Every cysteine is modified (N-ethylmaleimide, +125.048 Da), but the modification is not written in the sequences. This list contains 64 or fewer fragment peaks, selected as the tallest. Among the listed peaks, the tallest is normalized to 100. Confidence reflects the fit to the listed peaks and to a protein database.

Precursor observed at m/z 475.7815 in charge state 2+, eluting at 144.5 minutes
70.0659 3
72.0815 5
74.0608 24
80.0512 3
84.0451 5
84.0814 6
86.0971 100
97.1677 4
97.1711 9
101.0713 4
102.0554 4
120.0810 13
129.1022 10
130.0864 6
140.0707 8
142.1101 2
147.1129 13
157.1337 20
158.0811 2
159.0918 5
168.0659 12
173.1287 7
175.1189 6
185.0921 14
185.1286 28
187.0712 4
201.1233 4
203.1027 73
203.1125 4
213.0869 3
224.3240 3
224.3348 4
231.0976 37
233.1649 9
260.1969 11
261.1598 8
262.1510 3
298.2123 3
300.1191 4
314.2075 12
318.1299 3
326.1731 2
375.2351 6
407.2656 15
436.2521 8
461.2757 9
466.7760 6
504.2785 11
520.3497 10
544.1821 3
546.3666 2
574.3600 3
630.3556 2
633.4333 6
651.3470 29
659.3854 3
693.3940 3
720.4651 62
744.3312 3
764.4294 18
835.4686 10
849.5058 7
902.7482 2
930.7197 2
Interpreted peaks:
a1+ 74.0608
imm(E-H2O) 84.0451
imm(K-NH3) 84.0814
imm(L/I) 86.0971
imm(E) 102.0554
imm(F) 120.0810
y1-H2O+ 129.1022
y1-NH3+ 130.0864
y1+ 147.1129
int(SL-CO) 173.1287
int(SL) 201.1233
a2+ 203.1027
b2-H2O+ 213.0869
b2+ 231.0976
int(LF-CO) 233.1649
y2+ 260.1969
int(LF) 261.1598
b3-H2O+ 300.1191
int(SLL) 314.2075
b3+ 318.1299
y3+ 407.2656
int(SLLF) 461.2757
precursor-H2O++ 466.7760
y4+ 520.3497
y5+ 633.4333
y6+ 720.4651
y7+ 849.5058
Possible sequences:
  TESLLFLK [confident, 99%]
Modifications: none; Elemental formula: C45H75N9O13; Calculated monoisotopic mass: 949.5484 Da; Matched intensity: 65%; Backbone bonds with an ion: 7 of 7; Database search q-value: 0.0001; Protein: Ubiquitin carboxyl-terminal hydrolase 7 (Usp7, Q9VYQ8); Residues: 705-712; Species: Drosophila melanogaster; Neutral mass: 949.548 Da; Stretches of unproven order: none

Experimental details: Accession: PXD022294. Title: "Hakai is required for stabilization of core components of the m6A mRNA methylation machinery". Sample species: Drosophila melanogaster. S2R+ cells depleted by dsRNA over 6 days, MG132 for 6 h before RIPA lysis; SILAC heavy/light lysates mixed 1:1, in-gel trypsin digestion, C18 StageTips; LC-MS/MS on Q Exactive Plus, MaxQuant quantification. Sample conditions: strain: S2R+; material: cells; genotype: control knockdown (lacZ dsRNA). Peptides were produced with trypsin as the protease. Fragmentation: HCD; instrument: Q Exactive Plus.